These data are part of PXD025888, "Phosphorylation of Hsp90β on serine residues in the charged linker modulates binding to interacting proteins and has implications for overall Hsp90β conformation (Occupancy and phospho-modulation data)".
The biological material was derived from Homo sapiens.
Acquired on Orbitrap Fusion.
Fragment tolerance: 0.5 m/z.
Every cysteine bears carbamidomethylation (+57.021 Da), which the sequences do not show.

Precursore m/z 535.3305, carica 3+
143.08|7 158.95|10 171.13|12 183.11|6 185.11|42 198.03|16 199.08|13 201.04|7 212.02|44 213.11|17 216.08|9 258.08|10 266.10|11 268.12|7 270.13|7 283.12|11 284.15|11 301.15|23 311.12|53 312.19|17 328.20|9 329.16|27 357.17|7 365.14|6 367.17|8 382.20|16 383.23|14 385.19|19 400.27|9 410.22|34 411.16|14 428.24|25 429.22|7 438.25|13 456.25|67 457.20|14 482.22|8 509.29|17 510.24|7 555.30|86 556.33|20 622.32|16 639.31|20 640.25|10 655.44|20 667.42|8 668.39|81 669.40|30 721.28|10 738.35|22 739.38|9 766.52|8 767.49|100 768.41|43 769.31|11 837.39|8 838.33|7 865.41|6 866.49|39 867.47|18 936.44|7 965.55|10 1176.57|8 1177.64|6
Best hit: ASGLVPNVVVLVATVR(+10) (very high, 99%)
Mods: a heavy SILAC label on R16
Elemental formula: C66[13C]6H128N16[15N]4O20
Precursor mass error: +0.0 ppm
Intensity explained: 75%
Cleavages seen: 13 of 15
Protein: Monofunctional C1-tetrahydrofolate synthase, mitochondrial (MTHFD1L, Q6UB35)
Species: Homo sapiens
Measured neutral mass: 1602.970 Da
Ion assignments:
143.08 → y2++
158.95 → b2+
185.11 → y1+
198.03 → b3-H2O+
216.08 → b3+
266.10 → y2-H2O+
284.15 → y2+
301.15 → a4+
311.12 → b4-H2O+
329.16 → b4+
367.17 → y3-H2O+
385.19 → y3+
400.27 → a5+
410.22 → b5-H2O+ or b9-H2O++
428.24 → b5+
429.22 → b5+ isotope
438.25 → y4-H2O+
456.25 → y4+
457.20 → y4+ isotope
555.30 → y5+
556.33 → y5+ isotope
622.32 → b7-NH3+
639.31 → b7+
640.25 → b7+ isotope
668.39 → y6+
669.40 → y6+ isotope
738.35 → b8+
739.38 → b8+ isotope
767.49 → y7+
768.41 → y7+ isotope
837.39 → b9+
866.49 → y8+
867.47 → y8+ isotope
936.44 → b10+
965.55 → y9+
1176.57 → y11+
1177.64 → y11+ isotope